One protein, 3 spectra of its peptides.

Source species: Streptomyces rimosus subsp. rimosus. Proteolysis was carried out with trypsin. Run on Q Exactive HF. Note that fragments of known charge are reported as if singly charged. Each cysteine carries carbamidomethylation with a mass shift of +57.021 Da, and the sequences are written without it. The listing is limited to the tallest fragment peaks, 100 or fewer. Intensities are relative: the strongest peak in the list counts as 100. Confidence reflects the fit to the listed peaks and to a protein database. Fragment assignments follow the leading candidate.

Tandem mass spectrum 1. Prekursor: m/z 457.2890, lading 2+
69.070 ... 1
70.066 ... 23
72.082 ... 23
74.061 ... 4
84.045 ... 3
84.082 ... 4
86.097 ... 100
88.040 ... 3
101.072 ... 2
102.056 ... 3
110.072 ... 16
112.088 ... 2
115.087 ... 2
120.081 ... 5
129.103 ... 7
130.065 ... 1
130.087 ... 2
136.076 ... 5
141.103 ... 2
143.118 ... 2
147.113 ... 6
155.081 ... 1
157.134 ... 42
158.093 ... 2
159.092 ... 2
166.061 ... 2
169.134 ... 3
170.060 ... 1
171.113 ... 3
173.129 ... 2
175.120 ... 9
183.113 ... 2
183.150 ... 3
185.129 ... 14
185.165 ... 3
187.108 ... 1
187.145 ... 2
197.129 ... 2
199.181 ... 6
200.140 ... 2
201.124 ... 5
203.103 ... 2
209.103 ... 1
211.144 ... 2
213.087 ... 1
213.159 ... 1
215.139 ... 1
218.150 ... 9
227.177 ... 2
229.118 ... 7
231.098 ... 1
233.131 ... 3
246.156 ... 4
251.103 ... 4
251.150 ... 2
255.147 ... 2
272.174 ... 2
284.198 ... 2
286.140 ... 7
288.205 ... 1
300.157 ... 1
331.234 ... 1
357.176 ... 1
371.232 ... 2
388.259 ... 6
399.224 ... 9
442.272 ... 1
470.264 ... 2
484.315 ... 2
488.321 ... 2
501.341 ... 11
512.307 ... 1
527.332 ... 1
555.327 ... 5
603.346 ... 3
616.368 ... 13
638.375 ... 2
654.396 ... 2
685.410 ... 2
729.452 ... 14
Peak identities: 84.082 -> imm K-NH3, 86.097 -> imm L/I, 88.040 -> imm D, 129.103 -> y1-H2O, 130.087 -> y1-NH3, 143.118 -> int(LG-CO), 147.113 -> y1, 157.134 -> a2, 171.113 -> int(LG), 185.129 -> b2, 199.181 -> int(LI-CO), 200.140 -> y2-H2O, 201.124 -> y2-NH3, 218.150 -> y2, 227.177 -> int(LI), 229.118 -> int(ID), 284.198 -> int(LGI), 286.140 -> int(DLG), 331.234 -> y3, 371.232 -> y4-NH3, 388.259 -> y4, 399.224 -> int(IDLG), 484.315 -> y5-NH3, 501.341 -> y5, 616.368 -> y6, 729.452 -> y7
What it could be:
1) ALIDLGIAK | 0.99

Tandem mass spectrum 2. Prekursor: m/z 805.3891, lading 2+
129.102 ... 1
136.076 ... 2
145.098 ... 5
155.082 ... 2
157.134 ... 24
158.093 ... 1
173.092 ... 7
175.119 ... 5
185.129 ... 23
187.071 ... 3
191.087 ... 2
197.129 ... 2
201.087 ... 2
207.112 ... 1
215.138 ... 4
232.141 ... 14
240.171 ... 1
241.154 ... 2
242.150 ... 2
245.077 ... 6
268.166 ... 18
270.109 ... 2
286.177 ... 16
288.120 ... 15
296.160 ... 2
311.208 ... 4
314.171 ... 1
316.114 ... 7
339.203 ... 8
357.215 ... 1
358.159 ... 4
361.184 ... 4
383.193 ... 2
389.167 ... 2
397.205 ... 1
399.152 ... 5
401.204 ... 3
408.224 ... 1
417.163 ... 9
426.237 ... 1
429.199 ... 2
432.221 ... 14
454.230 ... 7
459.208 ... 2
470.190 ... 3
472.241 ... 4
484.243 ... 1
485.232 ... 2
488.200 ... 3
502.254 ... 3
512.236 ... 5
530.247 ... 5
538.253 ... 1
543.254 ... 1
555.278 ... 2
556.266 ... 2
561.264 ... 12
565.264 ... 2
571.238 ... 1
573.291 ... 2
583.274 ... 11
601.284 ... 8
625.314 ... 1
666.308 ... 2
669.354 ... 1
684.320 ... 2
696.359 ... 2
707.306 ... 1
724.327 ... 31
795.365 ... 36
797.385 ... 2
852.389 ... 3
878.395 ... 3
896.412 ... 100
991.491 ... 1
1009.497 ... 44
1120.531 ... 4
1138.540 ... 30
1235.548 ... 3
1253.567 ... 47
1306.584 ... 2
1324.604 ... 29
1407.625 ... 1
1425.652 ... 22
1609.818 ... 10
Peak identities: 136.076 -> imm Y, 145.098 -> int(TA-CO), 155.082 -> int(TA-H2O), 157.134 -> a2, 158.093 -> y1-NH3, 173.092 -> int(TA), 175.119 -> y1, 185.129 -> b2, 187.071 -> int(AD), 197.129 -> int(LT-H2O), 201.087 -> int(EA), 215.138 -> int(LT), 232.141 -> y2, 245.077 -> int(DE), 268.166 -> b3-H2O, 270.109 -> int(TAD-H2O), 286.177 -> b3, 288.120 -> int(TAD), 316.114 -> int(ADE), 339.203 -> b4-H2O, 357.215 -> b4, 358.159 -> int(DEI), 361.184 -> y3, 401.204 -> int(LTAD), 417.163 -> int(TADE), 429.199 -> int(ADEI), 432.221 -> y4, 454.230 -> b5-H2O, 459.208 -> int(DEIT), 472.241 -> b5, 543.254 -> y5-H2O, 561.264 -> y5, 573.291 -> a6, 583.274 -> b6-H2O, 601.284 -> b6, 696.359 -> b7-H2O, 707.306 -> y6-NH3, 724.327 -> y6, 795.365 -> y7, 878.395 -> y8-H2O, 896.412 -> y8, 991.491 -> y9-H2O, 1009.497 -> y9, 1120.531 -> y10-H2O, 1138.540 -> y10, 1235.548 -> y11-H2O, 1253.567 -> y11, 1306.584 -> y12-H2O, 1324.604 -> y12, 1425.652 -> y13
What it could be:
1) ALTADEITAYEAEGR | 0.99

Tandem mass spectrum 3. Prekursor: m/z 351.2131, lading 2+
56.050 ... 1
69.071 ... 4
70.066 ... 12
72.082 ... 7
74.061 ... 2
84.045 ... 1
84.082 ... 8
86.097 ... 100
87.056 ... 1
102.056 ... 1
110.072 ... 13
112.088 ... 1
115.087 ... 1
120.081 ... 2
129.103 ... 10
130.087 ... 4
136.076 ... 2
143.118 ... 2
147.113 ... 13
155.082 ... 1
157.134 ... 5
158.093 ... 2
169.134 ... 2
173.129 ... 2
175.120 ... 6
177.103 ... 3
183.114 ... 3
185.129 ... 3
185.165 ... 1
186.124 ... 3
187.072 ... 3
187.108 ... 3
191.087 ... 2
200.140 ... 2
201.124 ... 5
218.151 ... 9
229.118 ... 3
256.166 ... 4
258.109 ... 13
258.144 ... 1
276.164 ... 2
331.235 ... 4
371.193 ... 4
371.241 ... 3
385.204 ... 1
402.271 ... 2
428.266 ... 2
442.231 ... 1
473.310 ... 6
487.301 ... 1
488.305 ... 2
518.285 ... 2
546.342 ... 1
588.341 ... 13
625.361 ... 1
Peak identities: 84.082 -> imm K-NH3, 86.097 -> imm L/I, 129.103 -> y1-H2O, 130.087 -> y1-NH3, 147.113 -> y1, 157.134 -> int(AL-CO), 185.129 -> int(AL), 187.072 -> int(DA), 200.140 -> y2-H2O, 201.124 -> a2, 218.151 -> y2, 229.118 -> b2, 256.166 -> int(AAL), 258.109 -> int(DAA), 331.235 -> y3, 371.193 -> b4, 402.271 -> y4, 473.310 -> y5, 588.341 -> y6
What it could be:
1) IDAALAK | 0.99

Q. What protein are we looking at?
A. Glutamate--tRNA ligase (gltX, A0ABY3YZH6).

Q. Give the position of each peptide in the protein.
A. ALTADEITAYEAEGR (139-153), ALIDLGIAK (232-240), IDAALAK (483-489).

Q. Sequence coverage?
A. Covered residues: 31/492 (6%).